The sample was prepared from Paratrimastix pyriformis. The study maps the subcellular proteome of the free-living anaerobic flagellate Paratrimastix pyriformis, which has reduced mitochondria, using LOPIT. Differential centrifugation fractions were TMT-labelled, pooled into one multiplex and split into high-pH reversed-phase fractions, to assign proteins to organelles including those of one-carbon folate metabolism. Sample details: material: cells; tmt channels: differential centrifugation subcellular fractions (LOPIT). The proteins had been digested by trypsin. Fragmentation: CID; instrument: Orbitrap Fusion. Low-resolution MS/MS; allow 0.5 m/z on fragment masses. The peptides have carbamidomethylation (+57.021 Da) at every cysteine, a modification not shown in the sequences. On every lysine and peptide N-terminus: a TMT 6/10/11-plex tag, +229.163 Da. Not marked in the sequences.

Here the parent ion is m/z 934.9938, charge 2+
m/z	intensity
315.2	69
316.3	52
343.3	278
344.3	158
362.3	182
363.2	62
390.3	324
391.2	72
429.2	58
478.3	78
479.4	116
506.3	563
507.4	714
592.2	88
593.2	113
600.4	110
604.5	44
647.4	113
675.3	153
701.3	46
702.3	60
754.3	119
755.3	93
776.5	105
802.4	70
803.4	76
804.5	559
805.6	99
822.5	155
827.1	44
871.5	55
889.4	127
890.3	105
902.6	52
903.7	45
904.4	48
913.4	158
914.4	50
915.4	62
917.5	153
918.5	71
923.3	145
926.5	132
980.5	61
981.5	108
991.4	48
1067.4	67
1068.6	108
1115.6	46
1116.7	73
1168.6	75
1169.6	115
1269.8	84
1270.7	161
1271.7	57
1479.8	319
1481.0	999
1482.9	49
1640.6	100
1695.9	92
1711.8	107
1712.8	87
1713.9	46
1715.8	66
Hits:
1. CPITTSPEFVSFVR - 90%
Mods: only the fixed ones | Precursor error: +1.4 ppm | Intensity explained: 20% | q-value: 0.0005 | Stretches of unproven order: P2-I3, P7-E8, F9-R14
Peak labels: 362.3 -> a1, 390.3 -> b1, 391.2 -> b1 isotope, 600.4 -> b3, 701.3 -> b4, 754.3 -> y6, 802.4 -> b5, 871.5 -> b6-18, 889.4 -> b6, 980.5 -> y8, 1067.4 -> y9, 1115.6 -> b8, 1168.6 -> y10, 1269.8 -> y11, 1479.8 -> y13